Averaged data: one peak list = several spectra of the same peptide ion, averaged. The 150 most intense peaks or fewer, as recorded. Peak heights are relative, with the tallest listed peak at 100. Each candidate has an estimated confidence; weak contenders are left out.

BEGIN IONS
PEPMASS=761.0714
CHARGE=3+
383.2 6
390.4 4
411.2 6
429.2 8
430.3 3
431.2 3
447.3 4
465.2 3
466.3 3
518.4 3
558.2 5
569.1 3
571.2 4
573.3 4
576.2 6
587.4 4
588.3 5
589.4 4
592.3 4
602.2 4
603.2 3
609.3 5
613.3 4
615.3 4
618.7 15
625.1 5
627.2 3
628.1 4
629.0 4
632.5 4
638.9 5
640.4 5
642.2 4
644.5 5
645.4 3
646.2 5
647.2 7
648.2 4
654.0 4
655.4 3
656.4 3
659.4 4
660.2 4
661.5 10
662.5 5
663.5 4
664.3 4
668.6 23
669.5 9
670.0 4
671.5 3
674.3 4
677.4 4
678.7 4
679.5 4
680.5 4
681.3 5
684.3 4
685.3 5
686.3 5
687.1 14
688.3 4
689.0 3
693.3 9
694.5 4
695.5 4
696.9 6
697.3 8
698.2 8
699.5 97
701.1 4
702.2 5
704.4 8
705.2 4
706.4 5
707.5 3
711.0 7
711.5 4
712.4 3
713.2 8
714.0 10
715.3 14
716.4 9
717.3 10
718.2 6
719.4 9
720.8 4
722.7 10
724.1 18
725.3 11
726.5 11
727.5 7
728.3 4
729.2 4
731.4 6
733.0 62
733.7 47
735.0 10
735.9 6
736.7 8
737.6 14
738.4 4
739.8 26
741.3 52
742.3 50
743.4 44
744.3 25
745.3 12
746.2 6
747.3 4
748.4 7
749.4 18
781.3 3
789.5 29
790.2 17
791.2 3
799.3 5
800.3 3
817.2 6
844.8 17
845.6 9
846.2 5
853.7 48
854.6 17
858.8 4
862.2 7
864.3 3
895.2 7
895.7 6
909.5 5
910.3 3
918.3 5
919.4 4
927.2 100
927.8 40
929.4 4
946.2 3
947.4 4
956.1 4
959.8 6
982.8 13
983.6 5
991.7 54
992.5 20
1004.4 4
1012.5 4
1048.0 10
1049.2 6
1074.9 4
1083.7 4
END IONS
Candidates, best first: {"ADLEM[+15.9949]QIETLKEELAYLKK": 0.98}
Elemental formula: C101H169N23O34S; Monoisotopic mass: 2280.1923 Da; Explained intensity: 31%; Backbone bonds with an ion: 8 of 18; Protein's organism: Rattus norvegicus; Order not shown by the fragments: T9-K19
Peak labels: b4 (429.2), b5 (576.2), y16^3+ (661.5), y11^2+ (668.6), y17^3+ (699.5), y12-H2O^2+ (724.1), y12^2+ (733.0), y18^3+ (737.6), y13^2+ (789.5), y14^2+ (853.7), y15^2+ (927.2), y16^2+ (991.7), y17^2+ (1048.0)

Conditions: This one is from Rattus norvegicus. The peptide ions were fragmented by CID. Fragments were measured at unit resolution, so match them within 0.5 m/z.